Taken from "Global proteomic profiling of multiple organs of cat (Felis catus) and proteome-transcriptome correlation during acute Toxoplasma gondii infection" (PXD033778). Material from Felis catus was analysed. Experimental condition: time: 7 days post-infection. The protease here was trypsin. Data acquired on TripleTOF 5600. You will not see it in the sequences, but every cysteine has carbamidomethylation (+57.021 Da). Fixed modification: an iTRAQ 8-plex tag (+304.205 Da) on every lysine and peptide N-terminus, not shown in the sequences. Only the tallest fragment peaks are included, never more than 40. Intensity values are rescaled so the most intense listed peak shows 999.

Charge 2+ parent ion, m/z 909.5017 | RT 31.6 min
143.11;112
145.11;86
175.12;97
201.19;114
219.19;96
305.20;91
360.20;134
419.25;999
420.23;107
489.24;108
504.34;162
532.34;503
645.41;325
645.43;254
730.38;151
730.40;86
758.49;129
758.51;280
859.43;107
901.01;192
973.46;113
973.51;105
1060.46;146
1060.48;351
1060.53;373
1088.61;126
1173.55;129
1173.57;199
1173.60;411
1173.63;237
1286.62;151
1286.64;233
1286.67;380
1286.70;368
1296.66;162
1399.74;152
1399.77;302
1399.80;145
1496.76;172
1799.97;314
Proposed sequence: NILLSNEQLENAR
Posterior probability: 99%
Modified residues: only the fixed ones
Chemical formula: C70[13C]7H132N23[15N]O26
Monoisotopic mass: 1816.9950 Da
Precursor error: -3.4 ppm
Matched intensity: 50%
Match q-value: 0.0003
Protein: Sideroflexin-1 (SFXN1, A0ABI7ZSE8)
Assigned peaks:
y1	175.12
y3	360.20
b1	419.25
y4	489.24
a2	504.34
b2	532.34
b3	645.43
y6	730.38
b4	758.51
y7	859.43
y8	973.46
y9	1060.48
b7	1088.61
y10	1173.60
y11	1286.67
y12	1399.74